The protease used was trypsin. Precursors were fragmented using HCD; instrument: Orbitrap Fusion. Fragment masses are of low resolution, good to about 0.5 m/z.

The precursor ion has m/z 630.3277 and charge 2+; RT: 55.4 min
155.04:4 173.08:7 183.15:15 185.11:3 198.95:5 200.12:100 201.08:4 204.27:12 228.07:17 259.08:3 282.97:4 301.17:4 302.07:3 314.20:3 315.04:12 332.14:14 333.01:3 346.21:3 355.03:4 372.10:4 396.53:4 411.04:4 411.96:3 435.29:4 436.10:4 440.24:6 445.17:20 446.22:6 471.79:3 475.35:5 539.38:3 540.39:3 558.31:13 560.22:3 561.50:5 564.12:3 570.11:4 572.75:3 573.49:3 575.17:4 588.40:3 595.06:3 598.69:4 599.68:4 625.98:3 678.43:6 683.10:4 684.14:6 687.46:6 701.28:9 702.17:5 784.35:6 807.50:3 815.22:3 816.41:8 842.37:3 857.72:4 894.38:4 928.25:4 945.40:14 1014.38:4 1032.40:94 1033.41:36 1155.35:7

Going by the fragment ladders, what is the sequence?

Charge 2+ and m/z 630.3277 put the neutral mass of the precursor at 1258.641 Da.

The y ions, taken from the C-terminus, build up from water plus a proton (19.018):
y2 204.27: +185.25 = possibly A + N, or G + K/Q
y3 332.14: +127.87 = K/Q
y4 445.17: +113.03 = L/I
y5 558.31: +113.14 = L/I
y6 687.46: +129.15 = E
y7 816.41: +128.95 = E
y8 945.40: +128.99 = E
y9 1032.40: +87.00 = S
Last y ion to whole peptide (MH+): 227.25 = possibly A + R, or K/Q + V, or L/I + N

b ladder, read from the N-terminal end, beginning with a proton (1.007):
b2 228.07: +227.06 = possibly A + R, or K/Q + V, or L/I + N
b3 315.04: +86.97 = S

What the steps support is [227.06]SEEELL(K/Q)[185.25]; they leave the rest open. L is written for L/I.

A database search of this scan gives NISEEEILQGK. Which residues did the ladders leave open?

The gap of 227.06 is NI, calculated 227.127.
The gap of 185.25 is GK, calculated 185.116.
Total: 1258.640 Da calculated, 1258.641 Da from the precursor.

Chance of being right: 0.99
Fragment ions: y2 at 204.27 | y3 at 332.14 | y4 at 445.17 | y5 at 558.31 | y6 at 687.46 | y7 at 816.41 | y8 at 945.40 | y9 at 1032.40 | b2 at 228.07 | b3 at 315.04 | y3-H2O at 314.20 | y9-H2O at 1014.38 | b6-H2O at 684.14 | a2 at 200.12 | y4 13C at 446.22 | y9 13C at 1033.41